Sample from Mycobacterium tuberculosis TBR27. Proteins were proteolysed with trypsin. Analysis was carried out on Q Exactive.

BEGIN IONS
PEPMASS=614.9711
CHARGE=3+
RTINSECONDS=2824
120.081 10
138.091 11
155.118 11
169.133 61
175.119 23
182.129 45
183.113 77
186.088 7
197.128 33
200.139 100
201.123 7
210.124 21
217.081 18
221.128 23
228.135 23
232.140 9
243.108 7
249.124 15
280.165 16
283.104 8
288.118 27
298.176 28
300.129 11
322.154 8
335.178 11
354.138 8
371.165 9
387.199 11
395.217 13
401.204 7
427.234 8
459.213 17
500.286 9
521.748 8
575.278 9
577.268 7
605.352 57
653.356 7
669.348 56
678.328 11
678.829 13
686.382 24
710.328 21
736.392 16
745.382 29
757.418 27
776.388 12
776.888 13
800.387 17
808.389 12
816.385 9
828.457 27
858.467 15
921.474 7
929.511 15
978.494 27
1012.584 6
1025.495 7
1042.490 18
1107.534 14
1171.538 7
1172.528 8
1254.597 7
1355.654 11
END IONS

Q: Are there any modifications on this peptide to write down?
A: Yes, specifically oxidation on M15.

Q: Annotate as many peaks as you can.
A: 175.12 -> y1 +R; 322.15 -> y2 +M[Oxidation]; 459.21 -> y3 +H; 669.35 -> y5 +PI; 335.18 -> y5(2+); 800.39 -> y6 +M; 1042.49 -> y9 +GGQ; 521.75 -> y9(2+); 1171.54 -> y10 +E; 710.33 -> y12(2+) +TF; 808.39 -> y14(2+) +PV; 228.14 -> b2 +QV; 395.22 -> y3-CH4SO; 605.35 -> y5-CH4SO; 736.39 -> y6-CH4SO; 921.47 -> y8-CH4SO; 978.49 -> y9-CH4SO; 1107.53 -> y10-CH4SO; 577.27 -> y10-H2O(2+); 1355.65 -> y12-CH4SO; 678.33 -> y12-CH4SO(2+); 776.39 -> y14-CH4SO(2+); 210.12 -> b2-H2O; 1025.50 -> b10-H2O; 1254.60 -> b12-NH3; 200.14 -> a2; 243.11 -> int(GGQ); 280.17 -> int(PVT-H2O); 298.18 -> int(PVT); 120.08 -> Imm-F; 678.83 -> y12-CH4SO(2+) M+1; 776.89 -> y14-CH4SO(2+) M+1; 1172.53 -> y10 M+1

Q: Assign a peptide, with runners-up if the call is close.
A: QVPVTFEGGQMPIHM[Oxidation]R, 0.99
Apparently also in the isolation window: SEALAASVLPDR (2+, m/z 614.83): 217.08 -> b2; 288.12 -> b3; 387.20 -> y3; 401.20 -> b4; 500.29 -> y4; 686.38 -> y6; 757.42 -> y7; 828.46 -> y8; 1012.58 -> y10